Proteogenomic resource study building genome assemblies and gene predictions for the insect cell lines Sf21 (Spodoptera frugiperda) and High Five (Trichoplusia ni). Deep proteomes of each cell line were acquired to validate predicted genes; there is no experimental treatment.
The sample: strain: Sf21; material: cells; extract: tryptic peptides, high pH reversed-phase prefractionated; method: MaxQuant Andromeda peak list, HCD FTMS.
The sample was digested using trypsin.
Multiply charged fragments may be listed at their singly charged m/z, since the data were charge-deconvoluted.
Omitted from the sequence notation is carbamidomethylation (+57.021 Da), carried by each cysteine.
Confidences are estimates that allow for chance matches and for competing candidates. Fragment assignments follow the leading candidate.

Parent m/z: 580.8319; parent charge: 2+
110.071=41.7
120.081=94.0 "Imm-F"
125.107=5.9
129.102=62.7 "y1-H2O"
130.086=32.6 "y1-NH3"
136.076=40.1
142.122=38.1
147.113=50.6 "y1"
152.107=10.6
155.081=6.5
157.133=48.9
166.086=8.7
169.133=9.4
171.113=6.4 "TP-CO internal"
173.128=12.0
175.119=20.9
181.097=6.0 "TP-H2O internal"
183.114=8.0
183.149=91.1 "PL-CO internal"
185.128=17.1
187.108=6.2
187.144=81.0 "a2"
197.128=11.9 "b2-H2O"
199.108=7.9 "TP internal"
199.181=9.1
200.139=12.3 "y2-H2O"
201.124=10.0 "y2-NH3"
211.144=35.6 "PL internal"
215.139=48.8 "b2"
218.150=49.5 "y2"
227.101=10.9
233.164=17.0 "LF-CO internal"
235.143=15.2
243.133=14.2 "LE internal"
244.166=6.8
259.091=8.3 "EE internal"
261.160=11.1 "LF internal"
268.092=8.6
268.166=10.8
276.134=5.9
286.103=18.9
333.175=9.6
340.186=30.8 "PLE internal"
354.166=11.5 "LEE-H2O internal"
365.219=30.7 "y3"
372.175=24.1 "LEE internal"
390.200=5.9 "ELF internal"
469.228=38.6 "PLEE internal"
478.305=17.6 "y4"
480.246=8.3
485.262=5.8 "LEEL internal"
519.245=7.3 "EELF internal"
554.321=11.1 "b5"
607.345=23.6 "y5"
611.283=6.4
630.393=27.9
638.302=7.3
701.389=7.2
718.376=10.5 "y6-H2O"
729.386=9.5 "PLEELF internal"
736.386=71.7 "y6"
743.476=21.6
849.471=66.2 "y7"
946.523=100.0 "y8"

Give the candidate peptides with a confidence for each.
ITPLEELFAK (99%)